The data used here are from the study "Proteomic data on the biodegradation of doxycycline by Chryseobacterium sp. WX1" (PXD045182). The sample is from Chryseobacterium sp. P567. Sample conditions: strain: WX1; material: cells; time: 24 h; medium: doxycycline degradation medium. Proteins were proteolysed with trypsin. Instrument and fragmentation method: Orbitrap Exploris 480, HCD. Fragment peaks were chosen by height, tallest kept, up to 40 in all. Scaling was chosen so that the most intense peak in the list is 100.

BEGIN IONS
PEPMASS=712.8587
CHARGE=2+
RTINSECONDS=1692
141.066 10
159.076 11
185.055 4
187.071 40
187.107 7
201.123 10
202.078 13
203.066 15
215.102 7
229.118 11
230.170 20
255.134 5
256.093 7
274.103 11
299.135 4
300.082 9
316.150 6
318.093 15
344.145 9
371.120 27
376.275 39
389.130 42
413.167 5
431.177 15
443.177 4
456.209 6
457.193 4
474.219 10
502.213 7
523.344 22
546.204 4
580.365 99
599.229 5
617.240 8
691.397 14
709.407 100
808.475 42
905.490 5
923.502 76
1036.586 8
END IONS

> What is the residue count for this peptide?
The peptide has 11 residues.

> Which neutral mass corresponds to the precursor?
1423.703 Da; that is (m/z − 1.00728) times 2.

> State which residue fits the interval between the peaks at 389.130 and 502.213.
The residue matching the gap of 113.083 is leucine or isoleucine (L/I), residue mass 113.084.

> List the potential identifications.
1. ADSDIDVEGFK[+229.1629]	99%

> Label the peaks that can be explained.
{"376.275": "y1", "523.344": "y2", "580.365": "y3", "709.407": "y4", "808.475": "y5", "923.502": "y6", "1036.586": "y7", "187.071": "b2", "274.103": "b3", "389.130": "b4", "502.213": "b5", "617.240": "b6", "691.397": "y4-H2O", "905.490": "y6-H2O", "256.093": "b3-H2O", "371.120": "b4-H2O", "599.229": "b6-H2O", "159.076": "a2", "474.219": "a5", "185.055": "DS-H2O internal", "187.107": "DV-CO internal", "201.123": "DI-CO internal", "203.066": "DS internal", "215.102": "DV internal", "229.118": "DI internal", "300.082": "DSD-H2O internal", "316.150": "SDI internal", "318.093": "DSD internal", "344.145": "DID internal", "431.177": "DSDI internal", "230.170": "whole tag"}